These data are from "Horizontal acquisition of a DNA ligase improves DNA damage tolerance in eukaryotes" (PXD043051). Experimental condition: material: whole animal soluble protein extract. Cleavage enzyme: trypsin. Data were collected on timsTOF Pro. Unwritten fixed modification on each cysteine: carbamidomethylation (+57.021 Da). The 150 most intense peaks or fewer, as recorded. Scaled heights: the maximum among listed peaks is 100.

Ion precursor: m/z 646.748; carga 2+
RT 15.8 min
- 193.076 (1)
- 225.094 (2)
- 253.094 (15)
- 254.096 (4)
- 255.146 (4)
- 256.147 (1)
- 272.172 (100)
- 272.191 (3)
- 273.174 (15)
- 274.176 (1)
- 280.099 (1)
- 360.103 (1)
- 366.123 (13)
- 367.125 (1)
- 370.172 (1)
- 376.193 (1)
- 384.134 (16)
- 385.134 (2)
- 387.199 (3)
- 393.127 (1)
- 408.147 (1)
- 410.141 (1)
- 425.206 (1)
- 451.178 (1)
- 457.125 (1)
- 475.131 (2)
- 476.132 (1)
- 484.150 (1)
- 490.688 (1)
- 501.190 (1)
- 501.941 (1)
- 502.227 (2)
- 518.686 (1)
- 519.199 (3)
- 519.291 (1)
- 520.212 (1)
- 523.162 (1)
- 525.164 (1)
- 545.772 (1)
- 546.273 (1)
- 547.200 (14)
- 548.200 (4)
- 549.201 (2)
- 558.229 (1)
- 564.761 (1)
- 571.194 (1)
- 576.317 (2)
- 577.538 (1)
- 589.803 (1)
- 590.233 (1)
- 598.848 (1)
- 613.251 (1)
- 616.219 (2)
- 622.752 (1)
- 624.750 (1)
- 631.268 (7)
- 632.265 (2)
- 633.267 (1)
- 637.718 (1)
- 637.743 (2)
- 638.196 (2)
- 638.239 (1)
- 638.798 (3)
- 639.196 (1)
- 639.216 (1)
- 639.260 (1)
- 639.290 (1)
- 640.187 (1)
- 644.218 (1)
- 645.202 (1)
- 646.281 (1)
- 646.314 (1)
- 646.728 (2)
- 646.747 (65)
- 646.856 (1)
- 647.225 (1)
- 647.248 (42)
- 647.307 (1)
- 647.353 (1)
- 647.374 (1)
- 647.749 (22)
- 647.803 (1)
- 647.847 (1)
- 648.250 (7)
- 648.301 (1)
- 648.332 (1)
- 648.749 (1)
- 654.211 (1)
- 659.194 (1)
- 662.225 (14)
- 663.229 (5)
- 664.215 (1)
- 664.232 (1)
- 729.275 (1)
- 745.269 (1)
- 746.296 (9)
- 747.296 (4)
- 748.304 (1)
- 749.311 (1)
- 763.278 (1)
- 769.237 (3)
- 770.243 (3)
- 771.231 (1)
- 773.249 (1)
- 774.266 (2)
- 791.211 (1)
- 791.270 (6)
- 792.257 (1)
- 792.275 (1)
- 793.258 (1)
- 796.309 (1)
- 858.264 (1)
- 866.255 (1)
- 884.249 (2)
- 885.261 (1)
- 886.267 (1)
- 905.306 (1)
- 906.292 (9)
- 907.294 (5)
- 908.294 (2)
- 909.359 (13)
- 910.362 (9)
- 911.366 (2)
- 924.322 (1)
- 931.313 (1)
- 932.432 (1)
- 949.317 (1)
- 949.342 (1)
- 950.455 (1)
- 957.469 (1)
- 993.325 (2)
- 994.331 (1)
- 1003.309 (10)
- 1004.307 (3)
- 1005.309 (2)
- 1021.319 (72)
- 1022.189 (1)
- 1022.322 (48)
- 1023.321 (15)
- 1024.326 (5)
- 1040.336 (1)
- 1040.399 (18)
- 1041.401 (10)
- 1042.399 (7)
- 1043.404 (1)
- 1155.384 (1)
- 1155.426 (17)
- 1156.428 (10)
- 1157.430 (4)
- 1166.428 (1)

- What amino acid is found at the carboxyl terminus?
  Arginine (R)

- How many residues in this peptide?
  It contains 10 residues.

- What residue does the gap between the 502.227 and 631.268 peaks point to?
  Delta = 129.041; match: glutamate (E) (residue mass 129.043).

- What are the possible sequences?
  1) HDMYDEDDPR [very high, 99%]

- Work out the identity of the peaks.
  253.094 [b2]; 254.096 [b2 isotope]; 255.146 [y2-NH3]; 256.147 [y2-NH3 isotope]; 272.172 [y2]; 273.174 [y2 isotope]; 274.176 [y2 2nd isotope]; 360.103 [int. DED]; 366.123 [b3-H2O]; 367.125 [b3-H2O isotope]; 370.172 [y3-NH3]; 384.134 [b3]; 385.134 [b3 isotope]; 387.199 [y3]; 410.141 [int. DMY]; 475.131 [int. DEDD]; 476.132 [int. DEDD isotope]; 502.227 [y4]; 519.199 [a4]; 525.164 [int. DMYD]; 547.200 [b4]; 548.200 [b4 isotope]; 549.201 [b4 2nd isotope]; 631.268 [y5]; 637.743 [p-H2O++]; 638.239 [p-H2O++ isotope]; 644.218 [b5-H2O]; 646.747 [p++]; 647.248 [p++ isotope]; 662.225 [b5]; 663.229 [b5 isotope]; 664.232 [b5 2nd isotope]; 729.275 [y6-NH3]; 746.296 [y6]; 747.296 [y6 isotope]; 748.304 [y6 2nd isotope]; 749.311 [y6 3rd isotope]; 791.270 [b6]; 792.275 [b6 isotope]; 906.292 [b7]; 907.294 [b7 isotope]; 908.294 [b7 2nd isotope]; 909.359 [y7]; 910.362 [y7 isotope]; 911.366 [y7 2nd isotope]; 993.325 [a8]; 994.331 [a8 isotope]; 1003.309 [b8-H2O]; 1004.307 [b8-H2O isotope]; 1005.309 [b8-H2O 2nd isotope]; 1021.319 [b8]; 1022.322 [b8 isotope]; 1023.321 [b8 2nd isotope]; 1024.326 [b8 3rd isotope]; 1040.399 [y8]; 1041.401 [y8 isotope]; 1042.399 [y8 2nd isotope]; 1043.404 [y8 3rd isotope]; 1155.426 [y9]; 1156.428 [y9 isotope]; 1157.430 [y9 2nd isotope]